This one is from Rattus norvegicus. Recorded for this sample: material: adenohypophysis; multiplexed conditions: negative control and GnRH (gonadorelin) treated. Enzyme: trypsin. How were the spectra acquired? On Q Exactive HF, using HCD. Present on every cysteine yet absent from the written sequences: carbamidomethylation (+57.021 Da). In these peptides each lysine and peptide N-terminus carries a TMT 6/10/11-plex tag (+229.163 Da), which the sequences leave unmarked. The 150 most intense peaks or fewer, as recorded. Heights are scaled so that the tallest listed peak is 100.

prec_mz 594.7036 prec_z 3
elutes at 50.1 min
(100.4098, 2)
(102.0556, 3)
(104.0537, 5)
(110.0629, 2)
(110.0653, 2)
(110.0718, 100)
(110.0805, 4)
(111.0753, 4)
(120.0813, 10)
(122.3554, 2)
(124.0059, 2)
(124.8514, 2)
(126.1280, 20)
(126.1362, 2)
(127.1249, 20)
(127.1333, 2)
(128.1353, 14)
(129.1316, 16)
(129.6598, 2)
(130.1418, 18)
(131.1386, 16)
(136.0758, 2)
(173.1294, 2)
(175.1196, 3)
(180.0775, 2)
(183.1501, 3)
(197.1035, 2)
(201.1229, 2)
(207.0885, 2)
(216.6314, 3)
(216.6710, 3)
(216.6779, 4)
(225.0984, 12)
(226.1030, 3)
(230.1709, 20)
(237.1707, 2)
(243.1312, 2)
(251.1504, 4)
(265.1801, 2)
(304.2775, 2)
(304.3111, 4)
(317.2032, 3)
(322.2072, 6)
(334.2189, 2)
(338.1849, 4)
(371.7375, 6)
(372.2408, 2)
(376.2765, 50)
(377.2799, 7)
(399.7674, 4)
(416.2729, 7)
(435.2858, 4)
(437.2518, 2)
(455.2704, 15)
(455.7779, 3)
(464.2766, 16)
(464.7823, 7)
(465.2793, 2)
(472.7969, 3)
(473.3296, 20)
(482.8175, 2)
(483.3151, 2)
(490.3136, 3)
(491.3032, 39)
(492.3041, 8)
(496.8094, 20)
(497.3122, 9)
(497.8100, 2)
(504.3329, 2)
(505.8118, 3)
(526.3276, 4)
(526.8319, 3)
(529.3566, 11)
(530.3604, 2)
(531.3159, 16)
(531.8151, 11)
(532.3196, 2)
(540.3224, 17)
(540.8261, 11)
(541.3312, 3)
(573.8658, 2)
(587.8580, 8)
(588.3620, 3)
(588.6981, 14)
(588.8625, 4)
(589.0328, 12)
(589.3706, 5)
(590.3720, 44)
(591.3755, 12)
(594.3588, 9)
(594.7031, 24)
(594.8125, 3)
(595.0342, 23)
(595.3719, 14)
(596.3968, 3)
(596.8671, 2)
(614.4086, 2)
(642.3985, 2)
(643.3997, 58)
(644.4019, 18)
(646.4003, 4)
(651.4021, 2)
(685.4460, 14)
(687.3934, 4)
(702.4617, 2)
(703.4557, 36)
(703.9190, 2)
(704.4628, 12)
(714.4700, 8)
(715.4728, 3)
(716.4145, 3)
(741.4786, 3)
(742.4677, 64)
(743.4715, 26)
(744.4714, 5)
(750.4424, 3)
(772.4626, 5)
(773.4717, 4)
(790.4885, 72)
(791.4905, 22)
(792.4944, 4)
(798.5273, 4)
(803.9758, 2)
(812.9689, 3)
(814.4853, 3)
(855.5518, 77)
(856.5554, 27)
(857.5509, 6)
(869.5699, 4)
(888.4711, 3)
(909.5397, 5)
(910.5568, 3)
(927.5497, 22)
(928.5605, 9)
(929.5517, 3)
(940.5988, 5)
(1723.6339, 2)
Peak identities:
ion	m/z
y1 +K	376.2765
y2 +D	491.3032
y3 +V	590.3720
y4 +L	703.4557
y5 +S	790.4885
y6 +H	927.5497
y6²⁺	464.2766
b1 +S	317.2032
b2 +V	416.2729
b3 +L	529.3566
b4 +N	643.3997
b5 +V	742.4677
b6 +L	855.5518
b7²⁺ +H	496.8094
b8²⁺ +S	540.3224
b9²⁺ +L	596.8671
b10²⁺ +V	646.4003
b11²⁺ +D	703.9190
y4-H2O	685.4460
y6-H2O	909.5397
y6-H2O²⁺	455.2704
b8-H2O²⁺	531.3159
b9-H2O²⁺	587.8580
a5	714.4700
parent-H2O³⁺	588.6981
parent³⁺	594.7031
int SL-CO	173.1294
int HS-CO	197.1035
int SL	201.1229
int HS-H2O	207.0885
int HS	225.0984
int LH	251.1504
int LHS	338.1849
int VLHS	437.2518
immonium H	110.0718
whole tag	230.1709
reporter	126.1280
reporter	126.1362
reporter	127.1249
reporter	127.1333
reporter	128.1353
reporter	129.1316
reporter	130.1418
reporter	131.1386
immonium H iso1	111.0753
int HS iso1	226.1030
y1 iso1	377.2799
y6²⁺ iso1	464.7823
y6²⁺ iso2	465.2793
y2 iso1	492.3041
b7²⁺ iso1	497.3122
b7²⁺ iso2	497.8100
b3 iso1	530.3604
b8-H2O²⁺ iso1	531.8151
b8-H2O²⁺ iso2	532.3196
b8²⁺ iso1	540.8261
b8²⁺ iso2	541.3312
b9-H2O²⁺ iso1	588.3620
b9-H2O²⁺ iso2	588.8625
parent-H2O³⁺ iso1	589.0328
parent-H2O³⁺ iso2	589.3706
y3 iso1	591.3755
parent³⁺ iso1	595.0342
parent³⁺ iso2	595.3719
b4 iso1	644.4019
y4 iso1	704.4628
a5 iso1	715.4728
b5 iso1	743.4715
b5 iso2	744.4714
y5 iso1	791.4905
y5 iso2	792.4944
b6 iso1	856.5554
b6 iso2	857.5509
y6 iso1	928.5605
Suggested sequence: SVLNVLHSLVDK
Confidence: almost certain, 99%
Modified residues: only the fixed ones
Molecular formula: C75[13C]8H142N18[15N]2O22
Theoretical neutral mass: 1781.0817 Da
Precursor error: +4.1 ppm
Intensity explained: 85%
Specificity: one end was not made by the enzyme
Residues whose order the peaks leave open: none